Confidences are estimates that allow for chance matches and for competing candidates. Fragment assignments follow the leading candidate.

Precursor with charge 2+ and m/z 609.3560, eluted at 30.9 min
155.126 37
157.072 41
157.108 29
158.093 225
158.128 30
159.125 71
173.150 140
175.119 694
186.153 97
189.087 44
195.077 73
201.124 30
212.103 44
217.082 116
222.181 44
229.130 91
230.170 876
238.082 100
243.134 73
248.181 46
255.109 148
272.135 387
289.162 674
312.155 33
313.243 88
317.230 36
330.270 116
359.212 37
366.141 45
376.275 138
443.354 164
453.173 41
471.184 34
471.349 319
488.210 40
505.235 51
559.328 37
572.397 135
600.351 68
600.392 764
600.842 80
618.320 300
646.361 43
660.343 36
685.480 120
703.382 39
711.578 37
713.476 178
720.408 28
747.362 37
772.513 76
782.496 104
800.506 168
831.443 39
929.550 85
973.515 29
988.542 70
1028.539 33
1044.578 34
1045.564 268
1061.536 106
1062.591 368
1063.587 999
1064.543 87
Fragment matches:
  230.170 whole tag
  600.392 b3
  175.119 y1
  289.162 y2
  272.135 y2-NH3
  471.349 b2
  618.320 y5
  158.093 y1-NH3
  713.476 b4
  800.506 b5
  443.354 a2
  572.397 a3
  685.480 a4
  217.082 int SE
  330.270 a1
  782.496 b5-H2O
  929.550 b6
  600.842 prec-NH3 2+
  772.513 a5
  243.134 int LE
  600.351 prec-H2O 2+
  505.235 y4
  189.087 int SE-CO
  488.210 y4-NH3
  747.362 y6
  201.124 int LS
  157.108 y1-H2O
Proposed sequence: [+229.1629]-KLELSENR
Certainty: 45%
Next best: K[+229.1629]LELSENR [30%]; something unlisted [25%]
Neutral mass: 1216.697 Da

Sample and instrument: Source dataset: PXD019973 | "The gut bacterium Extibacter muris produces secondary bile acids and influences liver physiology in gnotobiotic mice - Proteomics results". Sampled organism(s): Mus musculus. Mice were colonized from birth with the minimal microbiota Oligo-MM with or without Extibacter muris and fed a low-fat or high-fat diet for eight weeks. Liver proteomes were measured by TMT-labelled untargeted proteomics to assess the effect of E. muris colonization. Sample conditions: material: liver. Digestion enzyme: trypsin. The mass spectrometer was Q Exactive HF.